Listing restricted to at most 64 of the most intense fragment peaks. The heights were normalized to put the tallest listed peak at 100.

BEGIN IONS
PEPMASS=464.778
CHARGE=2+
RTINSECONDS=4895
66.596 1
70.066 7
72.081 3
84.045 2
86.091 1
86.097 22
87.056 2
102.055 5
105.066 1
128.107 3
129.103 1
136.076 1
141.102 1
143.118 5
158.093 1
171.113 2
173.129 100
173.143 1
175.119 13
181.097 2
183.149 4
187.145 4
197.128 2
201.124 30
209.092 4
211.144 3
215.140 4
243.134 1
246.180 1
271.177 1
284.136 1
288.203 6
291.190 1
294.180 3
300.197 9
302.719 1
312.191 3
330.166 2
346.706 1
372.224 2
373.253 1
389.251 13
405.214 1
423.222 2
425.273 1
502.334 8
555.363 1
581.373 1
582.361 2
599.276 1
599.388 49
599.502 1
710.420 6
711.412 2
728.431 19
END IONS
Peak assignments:
* 175.119 = y1
* 288.203 = y2
* 389.251 = y3
* 502.334 = y4
* 599.388 = y5
* 300.197 = y5++
* 728.431 = y6
* 201.124 = b2
* 330.166 = b3
* 158.093 = y1-NH3
* 271.177 = y2-NH3
* 372.224 = y3-NH3
* 581.373 = y5-H2O
* 582.361 = y5-NH3
* 291.190 = y5-H2O++
* 710.420 = y6-H2O
* 173.129 = a2
* 183.149 = internal PL-CO
* 187.145 = internal LT-CO
* 197.128 = internal LT-H2O
* 211.144 = internal PL
* 215.140 = internal LT
* 243.134 = internal IE
* 294.180 = internal PLT-H2O
* 312.191 = internal PLT
* 425.273 = internal PLTI
* 70.066 = immonium P
* 84.045 = immonium E-H2O
* 86.097 = immonium L/I
* 102.055 = immonium E
Best hit: SIEPLTIR (confidence 0.99)
Chemical formula: C41H73N11O13
Monoisotopic mass: 927.5389 Da
Share of listed intensity explained: 88%
Source protein: Uncharacterized protein (CELE_F52A8.1, Q20637)
Organism: Caenorhabditis elegans
Precursor neutral mass: 927.541 Da

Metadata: The study's record names Caenorhabditis elegans and Homo sapiens. Cleaved with trypsin. Tandem mass spectra were obtained on Q Exactive HF by means of HCD fragmentation.